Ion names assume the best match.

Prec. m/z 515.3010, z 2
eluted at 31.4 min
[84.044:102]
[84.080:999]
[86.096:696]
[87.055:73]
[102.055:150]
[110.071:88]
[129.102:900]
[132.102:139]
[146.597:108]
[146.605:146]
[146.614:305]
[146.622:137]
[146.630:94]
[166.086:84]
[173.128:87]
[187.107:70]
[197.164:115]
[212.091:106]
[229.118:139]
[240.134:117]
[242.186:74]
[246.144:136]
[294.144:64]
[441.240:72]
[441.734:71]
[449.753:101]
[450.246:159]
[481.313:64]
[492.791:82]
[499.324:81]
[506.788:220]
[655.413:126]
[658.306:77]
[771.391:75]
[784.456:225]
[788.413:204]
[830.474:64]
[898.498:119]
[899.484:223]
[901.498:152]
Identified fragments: 132.102: y1 | 246.144: y2 | 788.413: y7 | 901.498: y8 | 242.186: b2 | 499.324: b4 | 655.413: b6 | 784.456: b7 | 898.498: b8 | 449.753: b8^2 | 229.118: y2-NH3 | 771.391: y7-NH3 | 481.313: b4-H2O | 441.240: b8-NH3^2 | 506.788: prec-NH3^2 | 84.044: Imm-E-H2O | 84.080: Imm-K-NH3 | 86.096: Imm-L/I | 87.055: Imm-N | 102.055: Imm-E
Interpretation: KIKEGVENL
Reliability: 99%
Molecular formula: C45H80N12O15 | Intensity explained: 56% | Bond coverage: 6 of 8 | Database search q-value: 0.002 | Protein match: Serine/threonine-protein kinase N3 (PKN3, Q6P5Z2) | Protein positions: 32-40 | Measured neutral mass: 1028.587 Da | Order not fixed by the main ion series: K3-E4, G5-V6

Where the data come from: The material is from Homo sapiens. Conditions of this sample: run type: fraction series; strain: SK-N-MC expressing HLA-A*02:01; material: cells; health: Ewing sarcoma; treatment: interferon gamma; dose: 100 IU/mL; time: 24 h; extract: HLA class I peptides (bb7.2 immunoprecipitation); fraction: 4. Was there a digestion step? No, the peptides were measured without protease treatment. How were the spectra acquired? On Orbitrap Fusion, using HCD.